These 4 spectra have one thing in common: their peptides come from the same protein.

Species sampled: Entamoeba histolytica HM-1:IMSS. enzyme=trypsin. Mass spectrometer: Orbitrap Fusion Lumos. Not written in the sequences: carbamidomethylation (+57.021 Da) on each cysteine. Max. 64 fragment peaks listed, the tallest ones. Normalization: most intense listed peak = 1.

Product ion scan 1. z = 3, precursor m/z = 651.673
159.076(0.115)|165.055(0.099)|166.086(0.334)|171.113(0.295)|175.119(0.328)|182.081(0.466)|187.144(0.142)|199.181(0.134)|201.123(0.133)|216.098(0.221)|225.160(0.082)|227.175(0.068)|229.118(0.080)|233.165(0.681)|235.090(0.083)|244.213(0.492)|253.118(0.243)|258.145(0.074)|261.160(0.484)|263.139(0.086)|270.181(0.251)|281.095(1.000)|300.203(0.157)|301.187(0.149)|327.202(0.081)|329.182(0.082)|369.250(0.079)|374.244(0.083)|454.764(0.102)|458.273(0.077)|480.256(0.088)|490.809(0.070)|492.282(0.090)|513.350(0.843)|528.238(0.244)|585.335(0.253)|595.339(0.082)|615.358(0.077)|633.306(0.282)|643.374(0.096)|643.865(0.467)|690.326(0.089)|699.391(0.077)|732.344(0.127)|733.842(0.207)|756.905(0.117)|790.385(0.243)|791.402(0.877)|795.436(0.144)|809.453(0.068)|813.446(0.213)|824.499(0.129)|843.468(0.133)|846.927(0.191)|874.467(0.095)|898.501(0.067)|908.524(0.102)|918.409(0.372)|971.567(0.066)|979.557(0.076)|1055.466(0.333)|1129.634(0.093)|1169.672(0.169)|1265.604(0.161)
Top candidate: LFILSNPLHADNCPSVR, probability 99%
Fragment assignments: 175.119 y1, 233.165 a2, 261.160 b2, 374.244 b3, 458.273 y4, 528.238 y9++, 633.306 y11++, 690.326 y12++, 732.344 y6, 733.842 y13++, 790.385 y14++, 846.927 y15++, 918.409 y8, 1055.466 y9, 1265.604 y11

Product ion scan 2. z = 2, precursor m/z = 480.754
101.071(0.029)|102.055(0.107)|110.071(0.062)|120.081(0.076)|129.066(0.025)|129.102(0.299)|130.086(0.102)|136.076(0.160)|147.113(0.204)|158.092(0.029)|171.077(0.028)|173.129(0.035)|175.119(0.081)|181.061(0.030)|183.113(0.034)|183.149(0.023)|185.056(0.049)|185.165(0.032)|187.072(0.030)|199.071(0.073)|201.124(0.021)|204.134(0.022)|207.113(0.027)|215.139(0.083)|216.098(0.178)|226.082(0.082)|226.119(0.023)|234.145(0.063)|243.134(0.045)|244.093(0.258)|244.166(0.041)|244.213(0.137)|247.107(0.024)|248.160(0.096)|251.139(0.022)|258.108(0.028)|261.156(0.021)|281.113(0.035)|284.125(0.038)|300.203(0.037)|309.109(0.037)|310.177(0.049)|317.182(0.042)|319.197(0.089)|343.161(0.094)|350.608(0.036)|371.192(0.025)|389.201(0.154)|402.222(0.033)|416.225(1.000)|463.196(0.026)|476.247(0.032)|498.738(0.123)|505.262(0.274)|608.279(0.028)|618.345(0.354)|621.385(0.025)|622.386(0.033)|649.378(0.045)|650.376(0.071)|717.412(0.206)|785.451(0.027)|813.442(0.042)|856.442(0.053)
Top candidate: NEVIGEATK, probability 99%
Fragment assignments: 102.055 imm. E, 129.102 y1-H2O, 130.086 y1-NH3, 147.113 y1, 216.098 a2, 226.082 b2-H2O, 244.093 b2, 248.160 y2, 258.108 GEA internal, 319.197 y3, 343.161 b3, 371.192 IGEA internal, 505.262 y5, 618.345 y6, 717.412 y7

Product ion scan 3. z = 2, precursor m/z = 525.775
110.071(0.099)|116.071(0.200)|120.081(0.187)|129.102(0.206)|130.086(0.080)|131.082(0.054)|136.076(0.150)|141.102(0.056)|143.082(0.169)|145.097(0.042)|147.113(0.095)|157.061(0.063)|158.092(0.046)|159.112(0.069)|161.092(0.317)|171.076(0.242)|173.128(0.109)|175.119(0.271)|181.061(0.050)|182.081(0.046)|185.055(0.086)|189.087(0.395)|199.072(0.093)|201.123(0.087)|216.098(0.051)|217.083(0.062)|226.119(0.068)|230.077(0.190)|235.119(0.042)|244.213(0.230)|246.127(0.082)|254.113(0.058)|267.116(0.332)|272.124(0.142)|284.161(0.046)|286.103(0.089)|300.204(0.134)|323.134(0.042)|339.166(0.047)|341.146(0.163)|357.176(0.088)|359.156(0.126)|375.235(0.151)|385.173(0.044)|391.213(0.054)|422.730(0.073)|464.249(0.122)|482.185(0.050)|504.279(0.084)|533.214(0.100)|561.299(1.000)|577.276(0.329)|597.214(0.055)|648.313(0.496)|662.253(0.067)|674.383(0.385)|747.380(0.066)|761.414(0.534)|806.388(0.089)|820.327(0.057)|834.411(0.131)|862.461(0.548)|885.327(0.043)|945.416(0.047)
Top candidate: STTSIGESLR, probability 99%
Fragment assignments: 158.092 y1-NH3, 161.092 a2, 171.076 b2-H2O, 173.128 SI-CO internal, 175.119 y1, 189.087 b2, 199.072 ES-H2O internal, 201.123 SI internal, 217.083 ES internal, 272.124 b3-H2O, 359.156 b4-H2O, 375.235 y3, 422.730 y8-H2O++, 504.279 y4, 561.299 y5, 674.383 y6, 761.414 y7, 862.461 y8

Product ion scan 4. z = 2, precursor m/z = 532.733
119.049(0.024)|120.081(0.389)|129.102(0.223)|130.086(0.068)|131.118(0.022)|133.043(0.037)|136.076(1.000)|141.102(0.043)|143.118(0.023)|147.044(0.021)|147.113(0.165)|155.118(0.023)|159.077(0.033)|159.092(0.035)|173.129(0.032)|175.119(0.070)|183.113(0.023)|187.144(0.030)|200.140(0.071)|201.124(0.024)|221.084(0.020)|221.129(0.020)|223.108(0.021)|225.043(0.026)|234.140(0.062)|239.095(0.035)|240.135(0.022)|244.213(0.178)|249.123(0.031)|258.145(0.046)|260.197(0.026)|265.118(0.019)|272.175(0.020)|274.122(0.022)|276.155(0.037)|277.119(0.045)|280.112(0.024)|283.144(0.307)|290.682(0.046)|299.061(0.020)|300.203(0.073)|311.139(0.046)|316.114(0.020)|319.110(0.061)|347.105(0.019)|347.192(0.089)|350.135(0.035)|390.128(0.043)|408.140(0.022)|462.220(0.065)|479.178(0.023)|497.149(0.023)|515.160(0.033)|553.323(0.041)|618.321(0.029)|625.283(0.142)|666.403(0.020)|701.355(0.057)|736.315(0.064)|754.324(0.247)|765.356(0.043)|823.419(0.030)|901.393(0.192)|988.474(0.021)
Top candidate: YFEYDAEK, probability 99%
Fragment assignments: 120.081 imm. F, 129.102 y1-H2O, 130.086 y1-NH3, 136.076 imm. Y, 147.113 y1, 249.123 FE-CO internal, 258.145 y2-H2O, 276.155 y2, 277.119 FE internal, 283.144 a2, 311.139 b2, 316.114 DAE internal, 347.192 y3, 350.135 YDA internal, 390.128 EYD-H2O internal, 408.140 EYD internal, 462.220 y4, 479.178 EYDA internal, 625.283 y5, 736.315 y6-H2O, 754.324 y6, 901.393 y7

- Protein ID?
  sphinganine-1-phosphate aldolase (EHI_039350, C4M8C7).

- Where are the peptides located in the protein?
  STTSIGESLR (53-62), YFEYDAEK (89-96), NEVIGEATK (114-122), LFILSNPLHADNCPSVR (123-139).

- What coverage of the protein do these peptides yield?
  The sequence coverage is 44 of 514 residues, equal to 9%.